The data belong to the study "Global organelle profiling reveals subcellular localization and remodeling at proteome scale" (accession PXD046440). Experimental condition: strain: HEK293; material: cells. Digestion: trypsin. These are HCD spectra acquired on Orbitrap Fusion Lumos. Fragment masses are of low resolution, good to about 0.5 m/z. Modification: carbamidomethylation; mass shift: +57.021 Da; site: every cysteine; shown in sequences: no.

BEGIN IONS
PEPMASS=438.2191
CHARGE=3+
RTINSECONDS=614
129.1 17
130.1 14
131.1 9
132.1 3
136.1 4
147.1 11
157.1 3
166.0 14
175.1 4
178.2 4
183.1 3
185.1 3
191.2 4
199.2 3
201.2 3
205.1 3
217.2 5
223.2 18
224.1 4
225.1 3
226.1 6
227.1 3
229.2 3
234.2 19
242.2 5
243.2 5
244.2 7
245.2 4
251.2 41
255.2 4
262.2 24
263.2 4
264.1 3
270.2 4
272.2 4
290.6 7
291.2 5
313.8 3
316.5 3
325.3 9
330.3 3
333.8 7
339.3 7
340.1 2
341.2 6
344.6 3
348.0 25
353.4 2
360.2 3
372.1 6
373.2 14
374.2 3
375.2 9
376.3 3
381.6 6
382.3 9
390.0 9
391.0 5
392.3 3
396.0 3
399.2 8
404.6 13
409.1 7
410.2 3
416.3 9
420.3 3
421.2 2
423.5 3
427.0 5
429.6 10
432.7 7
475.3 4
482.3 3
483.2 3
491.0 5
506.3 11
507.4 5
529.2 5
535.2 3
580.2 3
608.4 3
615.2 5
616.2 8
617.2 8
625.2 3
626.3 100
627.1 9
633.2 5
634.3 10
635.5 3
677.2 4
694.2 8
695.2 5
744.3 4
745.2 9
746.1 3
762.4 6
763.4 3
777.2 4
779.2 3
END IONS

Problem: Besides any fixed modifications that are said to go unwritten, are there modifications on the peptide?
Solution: Nope.

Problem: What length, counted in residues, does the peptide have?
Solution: Peptide length = 11 residues.

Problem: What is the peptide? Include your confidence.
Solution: DRHNGNIMLDK
Confidence in the match: 0.99

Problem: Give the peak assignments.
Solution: 147.1 [y(1)], 262.2 [y(2)], 375.2 [y(3)], 506.3 [y(4)], 409.1 [b(3)], 580.2 [b(5)], 694.2 [b(6)], 404.6 [b(7)^2], 129.1 [y(1)-H2O], 348.0 [b(6)^2 or y(9)^3], 376.3 [y(3) iso1], 507.4 [y(4) iso1]

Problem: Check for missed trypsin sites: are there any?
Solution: Number missed: 1, directly after R2.

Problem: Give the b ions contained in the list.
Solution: b3, b5, b6 and b7.

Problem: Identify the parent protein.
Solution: Putative phosphatidylinositol 4-kinase alpha-like protein P2 (PI4KAP2, A4QPH2, Homo sapiens), residues 444 to 454; the same sequence is also encoded elsewhere (other genes: 1).